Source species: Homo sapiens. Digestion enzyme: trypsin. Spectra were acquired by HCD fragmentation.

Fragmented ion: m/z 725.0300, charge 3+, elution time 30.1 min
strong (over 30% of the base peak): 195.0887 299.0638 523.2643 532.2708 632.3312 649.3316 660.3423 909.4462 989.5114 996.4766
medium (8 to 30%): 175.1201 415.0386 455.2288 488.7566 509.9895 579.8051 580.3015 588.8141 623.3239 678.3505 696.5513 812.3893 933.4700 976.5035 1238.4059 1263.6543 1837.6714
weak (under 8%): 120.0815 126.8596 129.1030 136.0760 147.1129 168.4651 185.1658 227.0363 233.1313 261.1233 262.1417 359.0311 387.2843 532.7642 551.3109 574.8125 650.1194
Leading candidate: GHLSRPEAQSLSPYTTSANR picked at isotope +1
Confidence in the match: 90%
Also possible: none
Chemical formula: C91H146N30O32
Theoretical neutral mass: 2171.0719 Da
Bonds covered: 9 of 19
Organism: Homo sapiens
Neutral mass: 2172.068 Da (M+1 peak)
Residues whose order the peaks leave open: G1-H2, L3-R5, P6-Q9, T15-N19
Marked peaks: 136.0760 [imm. Y], 175.1201 [y1], 195.0887 [b2], 233.1313 [PY-CO internal], 261.1233 [PY internal], 455.2288 [y8 2+], 488.7566 [b9 2+], 523.2643 [b10-H2O 2+], 532.2708 [b10 2+], 551.3109 [b5], 579.8051 [b11-H2O 2+], 580.3015 [b11-NH3 2+], 588.8141 [b11 2+], 623.3239 [b12-H2O 2+], 632.3312 [b12 2+], 649.3316 [y6], 812.3893 [y7], 909.4462 [y8], 933.4700 [b18-H2O 2+], 976.5035 [b9], 989.5114 [y18 2+], 996.4766 [y9], 1263.6543 [b12]